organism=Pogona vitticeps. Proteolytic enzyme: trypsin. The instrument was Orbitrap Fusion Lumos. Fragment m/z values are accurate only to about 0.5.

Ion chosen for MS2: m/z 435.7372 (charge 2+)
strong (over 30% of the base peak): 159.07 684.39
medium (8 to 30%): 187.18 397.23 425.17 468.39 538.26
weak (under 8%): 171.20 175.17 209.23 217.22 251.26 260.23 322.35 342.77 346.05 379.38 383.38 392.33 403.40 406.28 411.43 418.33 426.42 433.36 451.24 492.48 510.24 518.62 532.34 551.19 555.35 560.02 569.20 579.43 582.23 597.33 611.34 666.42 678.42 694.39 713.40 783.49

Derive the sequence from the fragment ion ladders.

Since the precursor at m/z 435.7372 has charge 2+, its neutral mass is 869.460 Da.

For the y series, read from the C-terminus and start from water plus a proton (19.018):
y2 260.23: +241.21 = tentatively K/Q + L/I, order unknown
y3 397.23: +137.00 = H
y4 468.39: +71.16 = A
y5 597.33: +128.94 = E
y6 684.39: +87.06 = S
y7 783.49: +99.10 = V
MH+ minus the last y ion: 86.98 = S

b ladder, read from the N-terminal end, beginning with a proton (1.007):
b ion 187.18: +186.17 = tentatively W, or A + D, or E + G, or S + V, order unknown
b ion 403.40: +216.22 = tentatively D + T, or E + S, order unknown

That gives SVSEAH[241.21 Da]; these steps do not settle the rest.

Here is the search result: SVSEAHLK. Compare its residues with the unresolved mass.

241.21 Da is LK, whose residues add up to 241.179.
The whole peptide comes to 869.461 Da, against 869.460 measured.

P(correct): 99%
What each peak is: 159.07 [a2] | 187.18 [b2] | 260.23 [y2] | 342.77 [y6++] | 397.23 [y3] | 403.40 [b4] | 468.39 [y4] | 597.33 [y5] | 666.42 [y6-H2O] | 684.39 [y6] | 783.49 [y7]